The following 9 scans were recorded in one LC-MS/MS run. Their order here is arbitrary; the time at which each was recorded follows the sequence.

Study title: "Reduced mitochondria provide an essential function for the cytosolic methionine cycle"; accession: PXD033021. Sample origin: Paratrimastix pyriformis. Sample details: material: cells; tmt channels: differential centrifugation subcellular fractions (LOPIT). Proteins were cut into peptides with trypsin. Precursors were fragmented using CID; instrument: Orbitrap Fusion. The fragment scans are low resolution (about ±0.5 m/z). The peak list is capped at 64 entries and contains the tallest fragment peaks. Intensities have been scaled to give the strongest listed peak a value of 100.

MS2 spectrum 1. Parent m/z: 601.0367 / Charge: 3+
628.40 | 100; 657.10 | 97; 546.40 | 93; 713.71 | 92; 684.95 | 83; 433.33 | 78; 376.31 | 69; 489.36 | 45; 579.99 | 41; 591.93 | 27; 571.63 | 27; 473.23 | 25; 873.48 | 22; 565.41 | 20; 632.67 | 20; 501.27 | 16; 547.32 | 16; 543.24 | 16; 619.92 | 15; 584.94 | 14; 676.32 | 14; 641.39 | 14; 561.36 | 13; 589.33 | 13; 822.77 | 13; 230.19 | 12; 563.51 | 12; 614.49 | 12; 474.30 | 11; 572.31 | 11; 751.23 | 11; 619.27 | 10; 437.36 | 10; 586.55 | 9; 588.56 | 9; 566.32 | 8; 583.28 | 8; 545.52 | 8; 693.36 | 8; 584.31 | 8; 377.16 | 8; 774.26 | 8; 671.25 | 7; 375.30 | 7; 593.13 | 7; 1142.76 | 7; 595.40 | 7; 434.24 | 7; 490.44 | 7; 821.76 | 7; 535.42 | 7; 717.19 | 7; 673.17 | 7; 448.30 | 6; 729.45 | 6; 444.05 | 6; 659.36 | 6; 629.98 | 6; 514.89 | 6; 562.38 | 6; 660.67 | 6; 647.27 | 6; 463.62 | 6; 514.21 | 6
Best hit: [TMT6plex]-TAVVISNNGGIIGK[TMT6plex]
Estimated confidence: almost certain, 99%
Assignments:
628.40 | 100 (b11++); 657.10 | 97 (?); 546.40 | 93 (y3); 713.71 | 92 (b13++); 684.95 | 83 (b12++); 433.33 | 78 (y2); 376.31 | 69 (y1); 489.36 | 45 (?); 579.99 | 41 (?); 591.93 | 27 (?); 571.63 | 27 (?); 473.23 | 25 (?); 873.48 | 22 (?); 565.41 | 20 (?); 632.67 | 20 (?); 501.27 | 16 (b3 or y8++); 547.32 | 16 (y3 iso1); 543.24 | 16 (b9++); 619.92 | 15 (?); 584.94 | 14 (?); 676.32 | 14 (?); 641.39 | 14 (y4-H2O); 561.36 | 13 (?); 589.33 | 13 (?); 822.77 | 13 (?); 230.19 | 12 (?); 563.51 | 12 (?); 614.49 | 12 (?); 474.30 | 11 (?); 572.31 | 11 (b10++); 751.23 | 11 (?); 619.27 | 10 (?); 437.36 | 10 (?); 586.55 | 9 (?); 588.56 | 9 (?); 566.32 | 8 (?); 583.28 | 8 (?); 545.52 | 8 (?); 693.36 | 8 (?); 584.31 | 8 (?); 377.16 | 8 (y1 iso1); 774.26 | 8 (?); 671.25 | 7 (?); 375.30 | 7 (?); 593.13 | 7 (?); 1142.76 | 7 (b10); 595.40 | 7 (?); 434.24 | 7 (y2 iso1); 490.44 | 7 (?); 821.76 | 7 (?); 535.42 | 7 (?); 717.19 | 7 (?); 673.17 | 7 (?); 448.30 | 6 (?); 729.45 | 6 (?); 444.05 | 6 (?); 659.36 | 6 (y4); 629.98 | 6 (?); 514.89 | 6 (b8++); 562.38 | 6 (?); 660.67 | 6 (?); 647.27 | 6 (?); 463.62 | 6 (?); 514.21 | 6 (?)
Eluted at 100.8 min

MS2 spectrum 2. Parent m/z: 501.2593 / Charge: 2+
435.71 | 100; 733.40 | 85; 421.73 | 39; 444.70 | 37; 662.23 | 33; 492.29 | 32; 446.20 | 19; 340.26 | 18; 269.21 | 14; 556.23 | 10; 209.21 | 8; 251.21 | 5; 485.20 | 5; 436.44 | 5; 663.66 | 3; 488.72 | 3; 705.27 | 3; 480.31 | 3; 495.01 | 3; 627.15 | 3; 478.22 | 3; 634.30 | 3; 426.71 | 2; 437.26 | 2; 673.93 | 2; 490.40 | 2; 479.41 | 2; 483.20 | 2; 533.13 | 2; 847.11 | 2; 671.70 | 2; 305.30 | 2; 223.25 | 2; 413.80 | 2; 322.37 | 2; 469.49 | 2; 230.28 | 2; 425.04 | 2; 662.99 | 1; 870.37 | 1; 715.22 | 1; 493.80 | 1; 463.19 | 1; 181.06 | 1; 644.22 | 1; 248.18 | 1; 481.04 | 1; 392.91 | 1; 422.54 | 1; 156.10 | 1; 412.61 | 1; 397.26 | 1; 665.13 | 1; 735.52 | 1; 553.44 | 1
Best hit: [TMT6plex]-TDSEAHL
Estimated confidence: almost certain, 99%
Assignments:
435.71 | 100 (b6++); 733.40 | 85 (b5); 421.73 | 39 (?); 444.70 | 37 (?); 662.23 | 33 (b4); 492.29 | 32 (precursor-H2O++); 446.20 | 19 (b2); 340.26 | 18 (y3); 269.21 | 14 (y2); 556.23 | 10 (y5); 209.21 | 8 (?); 251.21 | 5 (y2-H2O); 485.20 | 5 (?); 436.44 | 5 (?); 663.66 | 3 (?); 488.72 | 3 (?); 705.27 | 3 (a5); 480.31 | 3 (?); 495.01 | 3 (?); 627.15 | 3 (?); 478.22 | 3 (?); 634.30 | 3 (a4); 426.71 | 2 (?); 437.26 | 2 (?); 673.93 | 2 (?); 490.40 | 2 (?); 479.41 | 2 (?); 483.20 | 2 (?); 533.13 | 2 (?); 847.11 | 2 (?); 671.70 | 2 (?); 305.30 | 2 (?); 223.25 | 2 (?); 413.80 | 2 (?); 322.37 | 2 (?); 469.49 | 2 (?); 230.28 | 2 (?); 425.04 | 2 (?); 662.99 | 1 (?); 870.37 | 1 (?); 715.22 | 1 (?); 493.80 | 1 (?); 463.19 | 1 (?); 181.06 | 1 (?); 644.22 | 1 (?); 248.18 | 1 (?); 481.04 | 1 (?); 392.91 | 1 (?); 422.54 | 1 (?); 156.10 | 1 (?); 412.61 | 1 (?); 397.26 | 1 (?); 665.13 | 1 (?); 735.52 | 1 (?); 553.44 | 1 (?)
Eluted at 48.0 min

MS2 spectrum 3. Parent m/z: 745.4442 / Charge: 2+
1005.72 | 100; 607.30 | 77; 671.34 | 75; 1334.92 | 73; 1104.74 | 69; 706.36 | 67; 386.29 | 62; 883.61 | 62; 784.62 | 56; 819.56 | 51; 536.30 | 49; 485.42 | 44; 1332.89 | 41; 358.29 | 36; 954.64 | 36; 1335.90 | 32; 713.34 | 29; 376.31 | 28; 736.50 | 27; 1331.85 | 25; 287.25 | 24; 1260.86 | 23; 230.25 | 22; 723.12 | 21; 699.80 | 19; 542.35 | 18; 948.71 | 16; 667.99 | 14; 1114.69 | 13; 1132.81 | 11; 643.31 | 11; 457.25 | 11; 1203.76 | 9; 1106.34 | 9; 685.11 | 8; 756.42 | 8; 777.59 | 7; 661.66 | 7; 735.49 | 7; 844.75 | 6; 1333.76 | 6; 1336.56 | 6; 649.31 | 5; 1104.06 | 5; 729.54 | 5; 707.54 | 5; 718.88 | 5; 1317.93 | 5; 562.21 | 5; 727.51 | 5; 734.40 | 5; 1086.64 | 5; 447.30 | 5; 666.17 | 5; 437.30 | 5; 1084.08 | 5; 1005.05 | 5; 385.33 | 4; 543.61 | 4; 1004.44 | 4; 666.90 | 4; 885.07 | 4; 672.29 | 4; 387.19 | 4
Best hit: [TMT6plex]-GVVGEIVAC[Carbamidomethyl]K[TMT6plex]
Estimated confidence: almost certain, 99%
Assignments:
1005.72 | 100 (y7); 607.30 | 77 (y3); 671.34 | 75 (b5); 1334.92 | 73 (?); 1104.74 | 69 (y8); 706.36 | 67 (y4); 386.29 | 62 (b2); 883.61 | 62 (b7); 784.62 | 56 (b6); 819.56 | 51 (y5); 536.30 | 49 (y2); 485.42 | 44 (b3); 1332.89 | 41 (?); 358.29 | 36 (a2); 954.64 | 36 (b8); 1335.90 | 32 (?); 713.34 | 29 (?); 376.31 | 28 (y1); 736.50 | 27 (precursor-H2O++); 1331.85 | 25 (?); 287.25 | 24 (b1); 1260.86 | 23 (?); 230.25 | 22 (?); 723.12 | 21 (?); 699.80 | 19 (?); 542.35 | 18 (b4); 948.71 | 16 (y6); 667.99 | 14 (?); 1114.69 | 13 (b9); 1132.81 | 11 (?); 643.31 | 11 (?); 457.25 | 11 (a3); 1203.76 | 9 (y9); 1106.34 | 9 (?); 685.11 | 8 (?); 756.42 | 8 (?); 777.59 | 7 (?); 661.66 | 7 (?); 735.49 | 7 (?); 844.75 | 6 (?); 1333.76 | 6 (?); 1336.56 | 6 (?); 649.31 | 5 (?); 1104.06 | 5 (?); 729.54 | 5 (?); 707.54 | 5 (y4 iso1); 718.88 | 5 (?); 1317.93 | 5 (?); 562.21 | 5 (?); 727.51 | 5 (?); 734.40 | 5 (?); 1086.64 | 5 (?); 447.30 | 5 (?); 666.17 | 5 (?); 437.30 | 5 (?); 1084.08 | 5 (?); 1005.05 | 5 (?); 385.33 | 4 (?); 543.61 | 4 (?); 1004.44 | 4 (?); 666.90 | 4 (?); 885.07 | 4 (?); 672.29 | 4 (b5 iso1); 387.19 | 4 (b2 iso1)
Eluted at 97.5 min

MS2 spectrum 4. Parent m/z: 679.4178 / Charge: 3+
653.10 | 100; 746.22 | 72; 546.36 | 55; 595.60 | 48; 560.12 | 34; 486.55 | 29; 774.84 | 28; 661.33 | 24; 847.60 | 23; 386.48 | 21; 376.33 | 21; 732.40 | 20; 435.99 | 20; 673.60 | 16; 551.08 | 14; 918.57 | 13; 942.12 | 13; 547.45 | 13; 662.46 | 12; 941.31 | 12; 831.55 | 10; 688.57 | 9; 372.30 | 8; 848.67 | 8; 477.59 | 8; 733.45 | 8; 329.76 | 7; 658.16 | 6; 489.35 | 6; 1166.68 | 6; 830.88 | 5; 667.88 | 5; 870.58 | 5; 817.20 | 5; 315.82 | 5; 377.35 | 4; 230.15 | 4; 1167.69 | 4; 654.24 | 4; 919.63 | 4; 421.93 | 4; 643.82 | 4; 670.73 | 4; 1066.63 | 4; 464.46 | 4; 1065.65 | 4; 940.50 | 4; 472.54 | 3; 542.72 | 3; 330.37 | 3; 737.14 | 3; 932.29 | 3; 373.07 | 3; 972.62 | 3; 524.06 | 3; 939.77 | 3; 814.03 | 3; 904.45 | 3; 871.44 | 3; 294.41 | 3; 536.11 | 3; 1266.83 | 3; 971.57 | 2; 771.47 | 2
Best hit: [TMT6plex]-K[TMT6plex]AIVTFADADGLK[TMT6plex]
Estimated confidence: almost certain, 99%
Assignments:
653.10 | 100 (b8++); 746.22 | 72 (b10++); 546.36 | 55 (y3); 595.60 | 48 (b7++); 560.12 | 34 (b6++); 486.55 | 29 (b5++); 774.84 | 28 (b11++); 661.33 | 24 (y4); 847.60 | 23 (y6); 386.48 | 21 (b3++); 376.33 | 21 (y1); 732.40 | 20 (y5); 435.99 | 20 (b4++); 673.60 | 16 (precursor-H2O+++); 551.08 | 14 (b6-H2O++); 918.57 | 13 (y7); 942.12 | 13 (?); 547.45 | 13 (y3 iso1); 662.46 | 12 (y4 iso1); 941.31 | 12 (?); 831.55 | 10 (?); 688.57 | 9 (b9++); 372.30 | 8 (?); 848.67 | 8 (y6 iso1); 477.59 | 8 (?); 733.45 | 8 (y5 iso1); 329.76 | 7 (b2++); 658.16 | 6 (?); 489.35 | 6 (y2); 1166.68 | 6 (y9); 830.88 | 5 (?); 667.88 | 5 (?); 870.58 | 5 (b4); 817.20 | 5 (?); 315.82 | 5 (?); 377.35 | 4 (y1 iso1); 230.15 | 4 (?); 1167.69 | 4 (y9 iso1); 654.24 | 4 (?); 919.63 | 4 (y7 iso1); 421.93 | 4 (?); 643.82 | 4 (?); 670.73 | 4 (?); 1066.63 | 4 (?); 464.46 | 4 (?); 1065.65 | 4 (y8); 940.50 | 4 (?); 472.54 | 3 (?); 542.72 | 3 (?); 330.37 | 3 (?); 737.14 | 3 (?); 932.29 | 3 (?); 373.07 | 3 (?); 972.62 | 3 (?); 524.06 | 3 (?); 939.77 | 3 (?); 814.03 | 3 (?); 904.45 | 3 (?); 871.44 | 3 (b4 iso1); 294.41 | 3 (b1++); 536.11 | 3 (?); 1266.83 | 3 (?); 971.57 | 2 (b5); 771.47 | 2 (b3)
Eluted at 104.5 min

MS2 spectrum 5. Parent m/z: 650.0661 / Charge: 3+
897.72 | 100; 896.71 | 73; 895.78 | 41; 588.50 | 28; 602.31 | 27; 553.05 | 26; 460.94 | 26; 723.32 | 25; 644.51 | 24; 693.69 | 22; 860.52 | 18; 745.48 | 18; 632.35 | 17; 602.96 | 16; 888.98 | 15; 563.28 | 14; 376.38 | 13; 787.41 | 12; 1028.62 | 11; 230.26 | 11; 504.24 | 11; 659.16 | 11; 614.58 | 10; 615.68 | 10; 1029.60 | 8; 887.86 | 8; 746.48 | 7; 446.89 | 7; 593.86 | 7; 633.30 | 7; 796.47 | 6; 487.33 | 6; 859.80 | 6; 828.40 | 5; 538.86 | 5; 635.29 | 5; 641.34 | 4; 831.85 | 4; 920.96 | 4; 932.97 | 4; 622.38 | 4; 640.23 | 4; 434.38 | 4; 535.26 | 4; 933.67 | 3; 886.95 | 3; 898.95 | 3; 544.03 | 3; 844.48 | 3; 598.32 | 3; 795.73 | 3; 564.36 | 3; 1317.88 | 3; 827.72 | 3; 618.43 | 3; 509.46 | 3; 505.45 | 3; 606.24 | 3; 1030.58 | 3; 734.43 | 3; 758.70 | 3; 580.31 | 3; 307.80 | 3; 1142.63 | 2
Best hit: [TMT6plex]-GFEK[TMT6plex]PSVIQQK[TMT6plex]
Estimated confidence: almost certain, 99%
Assignments:
897.72 | 100 (?); 896.71 | 73 (?); 895.78 | 41 (?); 588.50 | 28 (?); 602.31 | 27 (b7++); 553.05 | 26 (b6++); 460.94 | 26 (b4++); 723.32 | 25 (b9++); 644.51 | 24 (?); 693.69 | 22 (y8++); 860.52 | 18 (?); 745.48 | 18 (y4); 632.35 | 17 (y3); 602.96 | 16 (?); 888.98 | 15 (?); 563.28 | 14 (b3); 376.38 | 13 (y1); 787.41 | 12 (b10++); 1028.62 | 11 (y7); 230.26 | 11 (?); 504.24 | 11 (y2); 659.16 | 11 (b8++); 614.58 | 10 (?); 615.68 | 10 (?); 1029.60 | 8 (y7 iso1); 887.86 | 8 (?); 746.48 | 7 (y4 iso1); 446.89 | 7 (?); 593.86 | 7 (?); 633.30 | 7 (y3 iso1); 796.47 | 6 (?); 487.33 | 6 (y2-NH3); 859.80 | 6 (?); 828.40 | 5 (?); 538.86 | 5 (?); 635.29 | 5 (?); 641.34 | 4 (?); 831.85 | 4 (?); 920.96 | 4 (?); 932.97 | 4 (?); 622.38 | 4 (?); 640.23 | 4 (?); 434.38 | 4 (b2); 535.26 | 4 (a3); 933.67 | 3 (?); 886.95 | 3 (?); 898.95 | 3 (?); 544.03 | 3 (?); 844.48 | 3 (y5); 598.32 | 3 (?); 795.73 | 3 (?); 564.36 | 3 (b3 iso1); 1317.88 | 3 (?); 827.72 | 3 (?); 618.43 | 3 (?); 509.46 | 3 (b5++); 505.45 | 3 (?); 606.24 | 3 (?); 1030.58 | 3 (?); 734.43 | 3 (?); 758.70 | 3 (?); 580.31 | 3 (?); 307.80 | 3 (?); 1142.63 | 2 (?)
Eluted at 82.6 min

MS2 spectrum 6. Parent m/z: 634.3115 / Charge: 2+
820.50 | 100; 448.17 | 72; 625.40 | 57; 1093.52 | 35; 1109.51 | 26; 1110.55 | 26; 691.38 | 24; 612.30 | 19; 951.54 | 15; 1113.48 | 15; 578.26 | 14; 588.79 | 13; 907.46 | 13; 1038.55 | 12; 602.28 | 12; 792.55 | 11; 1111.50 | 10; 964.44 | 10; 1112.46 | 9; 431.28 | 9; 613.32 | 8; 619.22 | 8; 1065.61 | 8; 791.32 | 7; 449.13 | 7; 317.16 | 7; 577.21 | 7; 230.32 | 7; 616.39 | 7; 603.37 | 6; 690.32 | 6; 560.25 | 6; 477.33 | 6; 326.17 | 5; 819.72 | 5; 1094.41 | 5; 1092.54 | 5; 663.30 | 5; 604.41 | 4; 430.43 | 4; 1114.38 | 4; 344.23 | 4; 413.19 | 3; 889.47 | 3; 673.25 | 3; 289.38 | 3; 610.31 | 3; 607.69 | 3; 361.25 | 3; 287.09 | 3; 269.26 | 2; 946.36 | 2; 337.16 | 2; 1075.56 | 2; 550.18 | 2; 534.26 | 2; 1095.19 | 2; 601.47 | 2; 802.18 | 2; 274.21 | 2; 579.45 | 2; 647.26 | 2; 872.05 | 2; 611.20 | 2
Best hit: [TMT6plex]-SC[Carbamidomethyl]TLESGER
Estimated confidence: almost certain, 99%
Assignments:
820.50 | 100 (b5); 448.17 | 72 (y4); 625.40 | 57 (precursor-H2O++); 1093.52 | 35 (b8); 1109.51 | 26 (?); 1110.55 | 26 (?); 691.38 | 24 (b4); 612.30 | 19 (?); 951.54 | 15 (y8); 1113.48 | 15 (?); 578.26 | 14 (b3); 588.79 | 13 (?); 907.46 | 13 (b6); 1038.55 | 12 (?); 602.28 | 12 (?); 792.55 | 11 (?); 1111.50 | 10 (?); 964.44 | 10 (b7); 1112.46 | 9 (?); 431.28 | 9 (y4-NH3); 613.32 | 8 (?); 619.22 | 8 (?); 1065.61 | 8 (a8); 791.32 | 7 (y7); 449.13 | 7 (y4 iso1); 317.16 | 7 (b1); 577.21 | 7 (y5); 230.32 | 7 (?); 616.39 | 7 (?); 603.37 | 6 (?); 690.32 | 6 (y6); 560.25 | 6 (?); 477.33 | 6 (b2); 326.17 | 5 (?); 819.72 | 5 (?); 1094.41 | 5 (b8 iso1); 1092.54 | 5 (?); 663.30 | 5 (?); 604.41 | 4 (?); 430.43 | 4 (?); 1114.38 | 4 (?); 344.23 | 4 (y3-NH3); 413.19 | 3 (?); 889.47 | 3 (b6-H2O); 673.25 | 3 (?); 289.38 | 3 (?); 610.31 | 3 (?); 607.69 | 3 (?); 361.25 | 3 (y3); 287.09 | 3 (y2-NH3); 269.26 | 2 (?); 946.36 | 2 (?); 337.16 | 2 (?); 1075.56 | 2 (b8-H2O); 550.18 | 2 (?); 534.26 | 2 (?); 1095.19 | 2 (?); 601.47 | 2 (?); 802.18 | 2 (?); 274.21 | 2 (?); 579.45 | 2 (b3 iso1); 647.26 | 2 (?); 872.05 | 2 (?); 611.20 | 2 (?)
Eluted at 41.1 min

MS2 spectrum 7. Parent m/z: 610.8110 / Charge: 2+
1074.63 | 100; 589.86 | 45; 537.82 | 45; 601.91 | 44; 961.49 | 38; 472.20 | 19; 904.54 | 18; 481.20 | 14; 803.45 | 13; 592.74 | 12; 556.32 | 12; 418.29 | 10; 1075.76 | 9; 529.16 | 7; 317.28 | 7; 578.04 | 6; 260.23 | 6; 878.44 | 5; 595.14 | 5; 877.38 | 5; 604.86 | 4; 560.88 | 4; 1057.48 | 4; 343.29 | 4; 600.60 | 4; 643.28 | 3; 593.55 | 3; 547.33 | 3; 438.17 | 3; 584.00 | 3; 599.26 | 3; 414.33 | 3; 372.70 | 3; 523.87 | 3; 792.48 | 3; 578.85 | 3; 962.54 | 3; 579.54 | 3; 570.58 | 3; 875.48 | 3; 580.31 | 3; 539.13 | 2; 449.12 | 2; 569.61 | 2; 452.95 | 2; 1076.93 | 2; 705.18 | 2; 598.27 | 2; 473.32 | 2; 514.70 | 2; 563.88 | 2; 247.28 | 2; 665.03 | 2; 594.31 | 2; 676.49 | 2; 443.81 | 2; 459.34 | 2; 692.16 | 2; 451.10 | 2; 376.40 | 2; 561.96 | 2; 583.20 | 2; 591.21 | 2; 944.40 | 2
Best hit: [TMT6plex]-LADNC[Carbamidomethyl]TGLQ
Estimated confidence: almost certain, 99%
Assignments:
1074.63 | 100 (b8); 589.86 | 45 (?); 537.82 | 45 (?); 601.91 | 44 (precursor-H2O++); 961.49 | 38 (b7); 472.20 | 19 (?); 904.54 | 18 (b6); 481.20 | 14 (?); 803.45 | 13 (b5); 592.74 | 12 (?); 556.32 | 12 (?); 418.29 | 10 (y4); 1075.76 | 9 (b8 iso1); 529.16 | 7 (?); 317.28 | 7 (y3); 578.04 | 6 (?); 260.23 | 6 (y2); 878.44 | 5 (y8); 595.14 | 5 (?); 877.38 | 5 (?); 604.86 | 4 (?); 560.88 | 4 (?); 1057.48 | 4 (b8-NH3); 343.29 | 4 (b1); 600.60 | 4 (?); 643.28 | 3 (?); 593.55 | 3 (?); 547.33 | 3 (?); 438.17 | 3 (?); 584.00 | 3 (?); 599.26 | 3 (?); 414.33 | 3 (b2); 372.70 | 3 (?); 523.87 | 3 (?); 792.48 | 3 (?); 578.85 | 3 (?); 962.54 | 3 (b7 iso1); 579.54 | 3 (?); 570.58 | 3 (?); 875.48 | 3 (?); 580.31 | 3 (?); 539.13 | 2 (?); 449.12 | 2 (?); 569.61 | 2 (?); 452.95 | 2 (?); 1076.93 | 2 (?); 705.18 | 2 (?); 598.27 | 2 (?); 473.32 | 2 (?); 514.70 | 2 (?); 563.88 | 2 (?); 247.28 | 2 (?); 665.03 | 2 (?); 594.31 | 2 (?); 676.49 | 2 (?); 443.81 | 2 (?); 459.34 | 2 (?); 692.16 | 2 (?); 451.10 | 2 (?); 376.40 | 2 (?); 561.96 | 2 (?); 583.20 | 2 (?); 591.21 | 2 (?); 944.40 | 2 (?)
Eluted at 85.5 min

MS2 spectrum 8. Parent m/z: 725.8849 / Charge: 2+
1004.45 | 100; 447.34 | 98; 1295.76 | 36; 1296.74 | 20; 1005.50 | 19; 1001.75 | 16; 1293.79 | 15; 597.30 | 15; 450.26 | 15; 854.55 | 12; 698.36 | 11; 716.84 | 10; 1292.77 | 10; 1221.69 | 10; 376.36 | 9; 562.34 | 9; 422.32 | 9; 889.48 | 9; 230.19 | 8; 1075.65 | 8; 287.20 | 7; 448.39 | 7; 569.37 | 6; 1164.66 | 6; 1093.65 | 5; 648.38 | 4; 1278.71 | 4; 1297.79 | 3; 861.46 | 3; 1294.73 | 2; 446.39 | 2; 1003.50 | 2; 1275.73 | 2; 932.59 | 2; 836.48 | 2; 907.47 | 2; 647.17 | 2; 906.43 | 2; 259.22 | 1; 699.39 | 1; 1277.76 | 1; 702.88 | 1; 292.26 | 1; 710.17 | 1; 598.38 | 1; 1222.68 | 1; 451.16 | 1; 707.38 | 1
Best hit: [TMT6plex]-GYFEYDAK[TMT6plex]
Estimated confidence: almost certain, 99%
Assignments:
1004.45 | 100 (b6); 447.34 | 98 (y2); 1295.76 | 36 (?); 1296.74 | 20 (?); 1005.50 | 19 (b6 iso1); 1001.75 | 16 (y6); 1293.79 | 15 (?); 597.30 | 15 (b3); 450.26 | 15 (b2); 854.55 | 12 (y5); 698.36 | 11 (a4); 716.84 | 10 (precursor-H2O++); 1292.77 | 10 (?); 1221.69 | 10 (?); 376.36 | 9 (y1); 562.34 | 9 (y3); 422.32 | 9 (a2); 889.48 | 9 (b5); 230.19 | 8 (?); 1075.65 | 8 (b7); 287.20 | 7 (b1); 448.39 | 7 (y2 iso1); 569.37 | 6 (a3); 1164.66 | 6 (y7); 1093.65 | 5 (?); 648.38 | 4 (?); 1278.71 | 4 (?); 1297.79 | 3 (?); 861.46 | 3 (a5); 1294.73 | 2 (?); 446.39 | 2 (?); 1003.50 | 2 (?); 1275.73 | 2 (?); 932.59 | 2 (?); 836.48 | 2 (y5-H2O); 907.47 | 2 (?); 647.17 | 2 (?); 906.43 | 2 (?); 259.22 | 1 (a1); 699.39 | 1 (?); 1277.76 | 1 (?); 702.88 | 1 (?); 292.26 | 1 (?); 710.17 | 1 (?); 598.38 | 1 (b3 iso1); 1222.68 | 1 (?); 451.16 | 1 (b2 iso1); 707.38 | 1 (y4-H2O)
Eluted at 89.0 min

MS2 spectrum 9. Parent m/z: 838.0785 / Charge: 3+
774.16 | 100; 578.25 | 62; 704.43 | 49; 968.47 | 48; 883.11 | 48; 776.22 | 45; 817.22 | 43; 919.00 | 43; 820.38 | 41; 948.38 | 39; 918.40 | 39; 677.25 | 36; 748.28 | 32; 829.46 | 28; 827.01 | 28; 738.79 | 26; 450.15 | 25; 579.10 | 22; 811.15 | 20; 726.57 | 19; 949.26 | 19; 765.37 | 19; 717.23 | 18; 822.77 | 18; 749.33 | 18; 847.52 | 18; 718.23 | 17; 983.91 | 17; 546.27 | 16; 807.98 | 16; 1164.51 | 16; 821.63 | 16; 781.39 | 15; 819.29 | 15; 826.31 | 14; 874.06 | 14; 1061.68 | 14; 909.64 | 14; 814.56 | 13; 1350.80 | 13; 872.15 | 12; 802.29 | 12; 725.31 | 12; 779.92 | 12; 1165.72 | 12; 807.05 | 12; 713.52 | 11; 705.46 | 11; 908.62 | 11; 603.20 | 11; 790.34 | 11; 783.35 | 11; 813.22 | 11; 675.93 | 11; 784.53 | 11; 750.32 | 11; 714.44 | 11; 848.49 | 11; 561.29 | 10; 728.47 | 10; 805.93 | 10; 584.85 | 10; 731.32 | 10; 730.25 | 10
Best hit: [TMT6plex]-SASQTPESFDATIEAAVQQM[Oxidation]R
Estimated confidence: highly likely, 85%
Alternative assignments: [TMT6plex]-ASSQTPESFDATIEAAVQQM[Oxidation]R - less likely, 5%
The fragments do not clearly separate these candidates.
Assignments for the leading candidate:
774.16 | 100 (?); 578.25 | 62 (y4); 704.43 | 49 (b5); 968.47 | 48 (b17++); 883.11 | 48 (b15++); 776.22 | 45 (?); 817.22 | 43 (?); 919.00 | 43 (?); 820.38 | 41 (?); 948.38 | 39 (y8); 918.40 | 39 (b16++); 677.25 | 36 (y5); 748.28 | 32 (y6); 829.46 | 28 (?); 827.01 | 28 (?); 738.79 | 26 (?); 450.15 | 25 (y3); 579.10 | 22 (y4 iso1); 811.15 | 20 (?); 726.57 | 19 (b12++); 949.26 | 19 (y8 iso1); 765.37 | 19 (?); 717.23 | 18 (?); 822.77 | 18 (?); 749.33 | 18 (y6 iso1); 847.52 | 18 (b14++ or y15-H2O++); 718.23 | 17 (?); 983.91 | 17 (?); 546.27 | 16 (?); 807.98 | 16 (?); 1164.51 | 16 (b9); 821.63 | 16 (?); 781.39 | 15 (?); 819.29 | 15 (y7); 826.31 | 14 (?); 874.06 | 14 (b15-H2O++); 1061.68 | 14 (?); 909.64 | 14 (?); 814.56 | 13 (?); 1350.80 | 13 (?); 872.15 | 12 (?); 802.29 | 12 (y7-NH3); 725.31 | 12 (?); 779.92 | 12 (?); 1165.72 | 12 (?); 807.05 | 12 (?); 713.52 | 11 (?); 705.46 | 11 (b5 iso1); 908.62 | 11 (?); 603.20 | 11 (b4); 790.34 | 11 (?); 783.35 | 11 (?); 813.22 | 11 (?); 675.93 | 11 (b11++); 784.53 | 11 (?); 750.32 | 11 (?); 714.44 | 11 (?); 848.49 | 11 (?); 561.29 | 10 (?); 728.47 | 10 (?); 805.93 | 10 (?); 584.85 | 10 (?); 731.32 | 10 (y6-NH3); 730.25 | 10 (?)
Eluted at 115.6 min